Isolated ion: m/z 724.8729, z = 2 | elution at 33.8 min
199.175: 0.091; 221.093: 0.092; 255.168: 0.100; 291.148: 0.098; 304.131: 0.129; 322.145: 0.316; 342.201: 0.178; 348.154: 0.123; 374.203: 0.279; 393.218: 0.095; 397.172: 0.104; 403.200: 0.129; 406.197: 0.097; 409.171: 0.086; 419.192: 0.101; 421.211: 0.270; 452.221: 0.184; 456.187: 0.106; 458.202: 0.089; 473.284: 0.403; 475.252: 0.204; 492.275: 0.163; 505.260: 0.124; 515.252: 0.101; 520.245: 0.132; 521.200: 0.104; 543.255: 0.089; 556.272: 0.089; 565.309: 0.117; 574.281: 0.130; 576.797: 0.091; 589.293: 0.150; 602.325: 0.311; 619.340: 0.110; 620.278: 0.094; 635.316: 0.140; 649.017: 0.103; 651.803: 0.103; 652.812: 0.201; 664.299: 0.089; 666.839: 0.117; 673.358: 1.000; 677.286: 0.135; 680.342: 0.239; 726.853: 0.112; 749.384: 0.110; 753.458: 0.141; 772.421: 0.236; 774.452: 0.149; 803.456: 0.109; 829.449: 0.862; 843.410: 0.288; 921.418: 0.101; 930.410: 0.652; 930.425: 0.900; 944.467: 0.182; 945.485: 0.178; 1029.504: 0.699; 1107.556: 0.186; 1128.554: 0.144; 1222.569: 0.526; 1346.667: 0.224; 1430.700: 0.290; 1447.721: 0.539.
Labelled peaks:
m/z 473.284: y4
m/z 602.325: y5 +E
m/z 673.358: y6 +A
m/z 772.421: y7 +V
m/z 829.449: y8 +G
m/z 944.467: y9 +D
m/z 1107.556: y10 +Y
m/z 1222.569: y11 +D
m/z 342.201: b3 +LID
m/z 505.260: b4 +Y
m/z 1128.554: b11-18
Peptide: LIDYDGVAEVAQR (99%)
PTMs: none; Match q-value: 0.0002; Protein match: Serine hydroxymethyltransferase (glyA, Q9A8J6); Protein's organism: Caulobacter vibrioides; Cleavage: one end was not made by the enzyme; Order taken from the database: V10-R13

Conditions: Material from Caulobacter vibrioides NA1000 was analysed. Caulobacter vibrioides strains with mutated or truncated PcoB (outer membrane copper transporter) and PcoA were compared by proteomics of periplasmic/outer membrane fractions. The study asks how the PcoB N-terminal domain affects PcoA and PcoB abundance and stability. The sample: strain: NA1000; medium: PYE. Protease used: trypsin. Spectra from timsTOF Pro.